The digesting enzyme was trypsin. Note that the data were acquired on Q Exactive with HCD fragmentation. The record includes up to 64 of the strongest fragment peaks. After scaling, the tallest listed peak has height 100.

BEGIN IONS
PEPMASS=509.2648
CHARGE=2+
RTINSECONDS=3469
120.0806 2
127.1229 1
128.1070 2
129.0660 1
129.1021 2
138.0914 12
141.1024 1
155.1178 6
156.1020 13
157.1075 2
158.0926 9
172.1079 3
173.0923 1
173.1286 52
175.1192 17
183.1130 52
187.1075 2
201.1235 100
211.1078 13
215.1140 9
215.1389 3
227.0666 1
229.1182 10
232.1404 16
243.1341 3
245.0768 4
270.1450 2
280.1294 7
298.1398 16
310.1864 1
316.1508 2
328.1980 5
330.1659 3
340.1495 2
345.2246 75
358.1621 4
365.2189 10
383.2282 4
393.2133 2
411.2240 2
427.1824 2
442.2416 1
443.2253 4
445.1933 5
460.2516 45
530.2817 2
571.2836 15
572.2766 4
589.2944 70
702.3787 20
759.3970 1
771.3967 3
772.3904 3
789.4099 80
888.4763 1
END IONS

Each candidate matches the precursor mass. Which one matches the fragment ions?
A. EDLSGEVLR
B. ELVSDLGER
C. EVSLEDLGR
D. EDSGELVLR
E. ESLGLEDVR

EVSLEDLGR (C).

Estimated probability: 99%
Interpreted peaks: 157.1075 = y1-H2O | 158.0926 = y1-NH3 | 175.1192 = y1 | 187.1075 = int. VS | 201.1235 = a2 | 211.1078 = b2-H2O | 215.1140 = y2-NH3 | 215.1389 = int. LE-CO | 227.0666 = int. ED-H2O | 229.1182 = b2 | 232.1404 = y2 | 243.1341 = int. LE | 245.0768 = int. ED | 298.1398 = b3-H2O | 316.1508 = b3 | 328.1980 = y3-NH3 | 330.1659 = int. SLE | 340.1495 = int. LED-H2O | 345.2246 = y3 | 358.1621 = int. LED | 411.2240 = b4-H2O | 442.2416 = y4-H2O | 443.2253 = y4-NH3 | 445.1933 = int. SLED | 460.2516 = y4 | 571.2836 = y5-H2O | 589.2944 = y5 | 702.3787 = y6 | 771.3967 = y7-H2O | 772.3904 = y7-NH3 | 789.4099 = y7 | 888.4763 = y8